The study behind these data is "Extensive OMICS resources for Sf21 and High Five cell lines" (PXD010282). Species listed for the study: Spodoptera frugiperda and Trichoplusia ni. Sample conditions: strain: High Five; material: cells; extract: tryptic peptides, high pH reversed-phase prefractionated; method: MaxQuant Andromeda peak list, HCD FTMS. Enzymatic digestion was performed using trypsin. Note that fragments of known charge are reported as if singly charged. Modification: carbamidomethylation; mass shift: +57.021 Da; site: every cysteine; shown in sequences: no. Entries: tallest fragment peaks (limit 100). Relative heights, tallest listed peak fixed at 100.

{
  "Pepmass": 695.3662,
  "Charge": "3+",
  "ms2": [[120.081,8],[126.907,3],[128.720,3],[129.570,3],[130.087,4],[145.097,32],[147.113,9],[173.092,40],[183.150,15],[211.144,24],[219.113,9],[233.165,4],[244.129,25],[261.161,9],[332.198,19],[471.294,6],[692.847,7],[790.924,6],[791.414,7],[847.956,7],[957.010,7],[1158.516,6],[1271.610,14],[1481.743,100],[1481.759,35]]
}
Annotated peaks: {"y1 +K": 147.113, "y5": 471.294, "y10": 1158.516, "y11 +L": 1271.610, "y12(2+) +I": 692.847, "y13 +P": 1481.743, "b2 +TA": 173.092, "b3 +A": 244.129, "y1-NH3": 130.087, "a2": 145.097, "int(PI-CO)": 183.150, "int(PI)": 211.144, "int(AF)": 219.113, "int(FL-CO)": 233.165, "int(FL)": 261.161, "int(AFL)": 332.198, "Imm-F": 120.081}
Proposed sequence: TAAFLVPILNQMYEAGPVK plus a sodium ion in place of a proton (+21.982 Da), site not determined (probable)
Precursor neutral mass: 2083.077 Da